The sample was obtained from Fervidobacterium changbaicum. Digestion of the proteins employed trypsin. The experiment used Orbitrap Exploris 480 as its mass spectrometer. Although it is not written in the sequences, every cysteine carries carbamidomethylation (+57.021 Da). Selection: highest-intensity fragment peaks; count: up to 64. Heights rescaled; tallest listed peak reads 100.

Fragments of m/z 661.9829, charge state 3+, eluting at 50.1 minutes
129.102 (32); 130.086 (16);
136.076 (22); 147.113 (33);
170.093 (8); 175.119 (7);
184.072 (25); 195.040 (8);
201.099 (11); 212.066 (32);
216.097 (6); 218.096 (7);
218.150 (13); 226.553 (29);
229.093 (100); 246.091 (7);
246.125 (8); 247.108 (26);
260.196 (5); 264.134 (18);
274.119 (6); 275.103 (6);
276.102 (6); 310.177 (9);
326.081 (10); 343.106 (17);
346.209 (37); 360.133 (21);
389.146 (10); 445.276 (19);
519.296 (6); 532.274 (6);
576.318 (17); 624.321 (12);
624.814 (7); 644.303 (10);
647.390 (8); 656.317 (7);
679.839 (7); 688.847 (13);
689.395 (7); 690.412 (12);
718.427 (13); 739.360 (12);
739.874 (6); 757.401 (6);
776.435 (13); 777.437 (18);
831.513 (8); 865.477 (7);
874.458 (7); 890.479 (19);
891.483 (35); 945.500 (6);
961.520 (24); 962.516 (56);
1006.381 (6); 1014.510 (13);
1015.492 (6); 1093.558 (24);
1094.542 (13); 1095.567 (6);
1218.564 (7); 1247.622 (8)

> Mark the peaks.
{"y1": 147.113, "y2": 260.196, "y4": 519.296, "y5": 647.390, "y6": 718.427, "y7": 831.513, "y11": 1247.622, "y11++": 624.321, "y12++": 688.847, "y13++": 739.360, "y1-H2O": 129.102, "y1-NH3": 130.086, "y12-H2O++": 679.839, "b2-H2O": 274.119, "b2-NH3": 275.103, "b3-NH3": 389.146, "b9-H2O": 1006.381, "a2": 264.134, "imm Y": 136.076}

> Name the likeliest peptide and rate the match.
{"QYNTTEGDDELAKQMIK": "99%"}